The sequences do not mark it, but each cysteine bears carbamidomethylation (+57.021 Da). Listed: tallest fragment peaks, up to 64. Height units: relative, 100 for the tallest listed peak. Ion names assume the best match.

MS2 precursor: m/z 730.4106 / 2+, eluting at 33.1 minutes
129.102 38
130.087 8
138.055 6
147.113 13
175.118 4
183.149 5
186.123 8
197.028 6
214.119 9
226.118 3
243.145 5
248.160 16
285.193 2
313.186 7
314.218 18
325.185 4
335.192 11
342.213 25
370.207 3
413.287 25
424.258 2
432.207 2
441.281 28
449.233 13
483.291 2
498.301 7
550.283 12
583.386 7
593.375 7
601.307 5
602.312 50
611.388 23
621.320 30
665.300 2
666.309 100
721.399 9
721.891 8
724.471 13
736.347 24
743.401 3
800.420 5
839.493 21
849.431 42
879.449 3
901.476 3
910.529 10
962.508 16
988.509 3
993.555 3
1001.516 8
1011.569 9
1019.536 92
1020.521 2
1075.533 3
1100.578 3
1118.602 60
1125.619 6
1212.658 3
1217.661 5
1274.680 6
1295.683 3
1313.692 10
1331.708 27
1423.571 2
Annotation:
  147.113 y1+ +K
  248.160 y2+ +T
  335.192 y3+ +S
  449.233 y4+ +N
  550.283 y5+ +T
  621.320 y6+ +A
  736.347 y7+ +D
  849.431 y8+ +L
  962.508 y9+ +I
  1019.536 y10+ +G
  1118.602 y11+ +V
  1217.661 y12+ +V
  1274.680 y13+ +G
  1331.708 y14+ +G
  186.123 b2+ +KG
  243.145 b3+ +G
  342.213 b4+ +V
  441.281 b5+ +V
  498.301 b6+ +G
  611.388 b7+ +I
  724.471 b8+ +L
  839.493 b9+ +D
  910.529 b10+ +A
  1011.569 b11+ +T
  1125.619 b12+ +N
  1212.658 b13+ +S
  1313.692 b14+ +T
  129.102 y1-H2O+
  130.087 y1-NH3+
  432.207 y4-NH3+
  1001.516 y10-H2O+
  1100.578 y11-H2O+
  226.118 b3-NH3+
  325.185 b4-NH3+
  424.258 b5-NH3+
  593.375 b7-H2O+
  993.555 b11-H2O+
  1295.683 b14-H2O+
  314.218 a4+
  413.287 a5+
  721.399 p-H2O++
  721.891 p-NH3++
  214.119 GGV internal
  313.186 GGVV internal
Proposed peptide: KGGVVGILDATNSTK
Match probability: 0.99
Modifications: none
Share of listed intensity explained: 76%
Bonds covered: 14 of 14
Protein: fructose-2,6-bisphosphate 2-phosphatase (SMACR_08713, A0A8S8ZIY7)
Protein's organism: Sordaria macrospora
Residues whose order the peaks leave open: none
Probably mixed in: LSLASSTGPTPTTAR [z=2] - y1+ 175.118, y7+ 743.401, y8+ 800.420, y9+ 901.476, y10+ 988.509, y11+ 1075.533

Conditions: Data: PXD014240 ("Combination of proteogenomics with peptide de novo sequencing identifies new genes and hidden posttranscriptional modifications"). Sample origin: Sordaria macrospora. Sample details: strain: R19027 (wild type); genotype: wild type; genome: PRJNA391581; material: mycelium; time: 7 days; medium: BMM liquid medium; method: trypsin digestion, pH 8. The proteins had been digested by trypsin.